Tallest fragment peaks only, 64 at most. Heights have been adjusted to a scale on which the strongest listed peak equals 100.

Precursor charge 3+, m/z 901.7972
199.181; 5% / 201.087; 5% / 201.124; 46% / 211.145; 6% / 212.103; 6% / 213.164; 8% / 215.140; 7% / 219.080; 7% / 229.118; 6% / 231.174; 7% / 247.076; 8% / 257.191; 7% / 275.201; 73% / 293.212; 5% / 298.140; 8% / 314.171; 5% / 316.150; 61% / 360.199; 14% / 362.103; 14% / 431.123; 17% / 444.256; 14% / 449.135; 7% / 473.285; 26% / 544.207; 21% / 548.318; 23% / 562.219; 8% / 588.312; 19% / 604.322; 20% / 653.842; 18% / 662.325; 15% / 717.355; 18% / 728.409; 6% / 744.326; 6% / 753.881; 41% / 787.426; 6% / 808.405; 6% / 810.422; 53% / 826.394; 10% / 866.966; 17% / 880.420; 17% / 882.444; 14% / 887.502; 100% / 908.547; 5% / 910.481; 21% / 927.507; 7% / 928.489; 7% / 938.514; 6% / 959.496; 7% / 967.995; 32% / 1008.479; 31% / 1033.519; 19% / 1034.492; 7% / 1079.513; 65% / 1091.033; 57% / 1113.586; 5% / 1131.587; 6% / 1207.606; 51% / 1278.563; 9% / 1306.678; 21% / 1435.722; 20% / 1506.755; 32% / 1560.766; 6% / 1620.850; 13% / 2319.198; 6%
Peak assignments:
201.087,internal-AE
201.124,internal-SI
229.118,internal-LD
298.140,internal-LDS-H2O
314.171,internal-IAE
316.150,internal-LDS
360.199,y3
473.285,y4
588.312,y5
653.842,y11^2+
717.355,y6
753.881,y13^2+
810.422,y14^2+
866.966,y15^2+
880.420,y7
910.481,y16^2+
967.995,y17^2+
1008.479,y8
1079.513,y9
1207.606,y10
1306.678,y11
1435.722,y12
1506.755,y13
Candidate: (carb)-NRNLDLDSIIAEVKAQYEDIANR
How sure: very high
Calculated mass: 2702.3624 Da
Share of listed intensity explained: 52%
Cleavages seen: 15 of 22
From protein: Keratin, type II cytoskeletal 75 (KRT75, O95678)
Location: 311-333
Taxon: Homo sapiens
Precursor neutral mass: 2702.370 Da
Order not fixed by the main ion series: N1-L6, A21-R23

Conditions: The biological material was derived from Homo sapiens. Conditions of this sample: material: colon mucosa biopsy; clinical group: rheumatoid arthritis, gastrointestinal healthy; method: label-free LC-MS/MS, Q Exactive Plus, positive DDA. Fragmentation was done with HCD.